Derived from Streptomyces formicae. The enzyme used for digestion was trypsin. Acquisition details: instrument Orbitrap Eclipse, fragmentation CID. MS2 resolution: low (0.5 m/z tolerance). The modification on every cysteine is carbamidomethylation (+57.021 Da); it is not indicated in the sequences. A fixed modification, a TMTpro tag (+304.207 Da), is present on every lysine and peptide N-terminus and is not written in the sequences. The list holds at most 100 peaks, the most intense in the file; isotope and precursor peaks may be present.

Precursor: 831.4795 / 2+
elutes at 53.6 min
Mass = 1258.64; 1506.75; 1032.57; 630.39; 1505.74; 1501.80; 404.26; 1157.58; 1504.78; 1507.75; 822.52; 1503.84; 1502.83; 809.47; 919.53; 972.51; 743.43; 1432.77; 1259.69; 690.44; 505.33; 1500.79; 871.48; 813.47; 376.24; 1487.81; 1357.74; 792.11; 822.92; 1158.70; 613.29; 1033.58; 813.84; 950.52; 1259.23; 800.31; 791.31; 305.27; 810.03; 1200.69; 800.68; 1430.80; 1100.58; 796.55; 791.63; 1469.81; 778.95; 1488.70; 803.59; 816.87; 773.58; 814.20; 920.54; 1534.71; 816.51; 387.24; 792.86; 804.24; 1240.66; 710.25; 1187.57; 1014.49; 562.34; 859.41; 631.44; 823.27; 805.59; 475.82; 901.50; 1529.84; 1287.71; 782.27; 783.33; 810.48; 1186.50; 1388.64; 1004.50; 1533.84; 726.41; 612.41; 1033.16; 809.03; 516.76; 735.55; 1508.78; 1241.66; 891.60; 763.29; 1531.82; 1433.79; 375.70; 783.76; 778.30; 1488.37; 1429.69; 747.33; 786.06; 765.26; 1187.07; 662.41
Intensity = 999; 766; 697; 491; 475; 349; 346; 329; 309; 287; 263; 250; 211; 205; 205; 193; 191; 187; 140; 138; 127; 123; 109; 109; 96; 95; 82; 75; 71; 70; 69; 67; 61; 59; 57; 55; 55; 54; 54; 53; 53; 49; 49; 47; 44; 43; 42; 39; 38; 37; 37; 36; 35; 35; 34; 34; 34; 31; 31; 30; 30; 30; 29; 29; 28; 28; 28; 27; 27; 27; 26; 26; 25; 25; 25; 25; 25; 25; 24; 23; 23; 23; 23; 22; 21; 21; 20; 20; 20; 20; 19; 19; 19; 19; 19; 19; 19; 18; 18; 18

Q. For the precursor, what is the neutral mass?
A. The calculation (m/z − 1.00728) × 2 returns 1660.944 Da.

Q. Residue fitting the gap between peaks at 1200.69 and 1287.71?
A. They sit 87.02 apart, and that matches serine (S) (residue mass 87.03).

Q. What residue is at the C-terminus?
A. Arginine (R)

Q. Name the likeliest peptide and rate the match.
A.
* VTGQTQLPASTVR | 99%

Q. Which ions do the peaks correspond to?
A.
- y6, 630.39
- y7, 743.43
- y8, 871.48
- y9, 972.51
- y10, 1100.58
- y11, 1157.58
- y12, 1258.64
- b1, 404.26
- b2, 505.33
- b3, 562.34
- b4, 690.44
- b6, 919.53
- b7, 1032.57
- b9, 1200.69
- b10, 1287.71
- b12, 1487.81
- y6-H2O, 612.41
- y6-NH3, 613.29
- y7-NH3, 726.41
- y12-H2O, 1240.66
- b5-H2O, 773.58
- b6-H2O, 901.50
- b7-H2O, 1014.49
- b12-H2O, 1469.81
- a1, 376.24
- a4, 662.41
- p-H2O²⁺, 822.52
- y6 iso1, 631.44
- b6 iso1, 920.54
- y11 iso1, 1158.70